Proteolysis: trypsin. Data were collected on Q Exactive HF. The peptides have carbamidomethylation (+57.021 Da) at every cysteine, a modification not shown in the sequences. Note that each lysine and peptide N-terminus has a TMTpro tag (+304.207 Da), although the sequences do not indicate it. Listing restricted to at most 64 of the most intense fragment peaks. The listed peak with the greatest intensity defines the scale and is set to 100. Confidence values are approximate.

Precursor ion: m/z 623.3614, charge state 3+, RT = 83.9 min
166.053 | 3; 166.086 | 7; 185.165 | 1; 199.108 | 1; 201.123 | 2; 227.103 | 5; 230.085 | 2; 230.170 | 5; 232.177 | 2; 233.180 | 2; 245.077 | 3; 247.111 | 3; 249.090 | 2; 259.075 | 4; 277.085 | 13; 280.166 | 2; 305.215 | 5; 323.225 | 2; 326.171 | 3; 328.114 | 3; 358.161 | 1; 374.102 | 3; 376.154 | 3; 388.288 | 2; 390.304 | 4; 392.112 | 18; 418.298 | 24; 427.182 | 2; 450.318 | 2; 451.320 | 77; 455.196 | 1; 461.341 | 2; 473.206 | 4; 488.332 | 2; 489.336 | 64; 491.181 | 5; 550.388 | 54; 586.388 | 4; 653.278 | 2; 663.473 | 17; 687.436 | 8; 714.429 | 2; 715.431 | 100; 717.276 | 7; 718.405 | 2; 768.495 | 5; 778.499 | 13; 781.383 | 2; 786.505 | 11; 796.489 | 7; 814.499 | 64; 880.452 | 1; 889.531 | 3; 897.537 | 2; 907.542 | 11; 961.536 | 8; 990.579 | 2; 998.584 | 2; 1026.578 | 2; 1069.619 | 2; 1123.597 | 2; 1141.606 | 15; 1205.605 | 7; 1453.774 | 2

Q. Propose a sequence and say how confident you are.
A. LAPEVM[+15.9949]EDLVK [0.99]

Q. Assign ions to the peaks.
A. 451.320 y1, 550.388 y2, 663.473 y3, 778.499 y4, 907.542 y5, 418.298 b1, 489.336 b2, 586.388 b3, 715.431 b4, 814.499 b5, 961.536 b6, 1205.605 b8, 889.531 y5-H2O, 990.579 y6-CH4SO, 796.489 b5-H2O, 897.537 b6-CH4SO, 1026.578 b7-CH4SO, 1141.606 b8-CH4SO, 390.304 a1, 461.341 a2, 687.436 a4, 786.505 a5, 199.108 PE-CO internal, 227.103 PE internal, 245.077 ED internal, 247.111 VM[+15.9949] internal, 249.090 M[+15.9949]E-CO internal, 259.075 M[+15.9949]E-H2O internal, 277.085 M[+15.9949]E internal, 326.171 PEV internal, 358.161 EDL internal, 374.102 M[+15.9949]ED-H2O internal, 376.154 EVM[+15.9949] internal, 392.112 M[+15.9949]ED internal, 473.206 PEVM[+15.9949] internal, 491.181 VM[+15.9949]ED internal, 717.276 PEVM[+15.9949]ED internal, 305.215 tag ion

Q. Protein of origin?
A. Visinin-like protein 1 (Vsnl1, P62762), residues 8 to 18.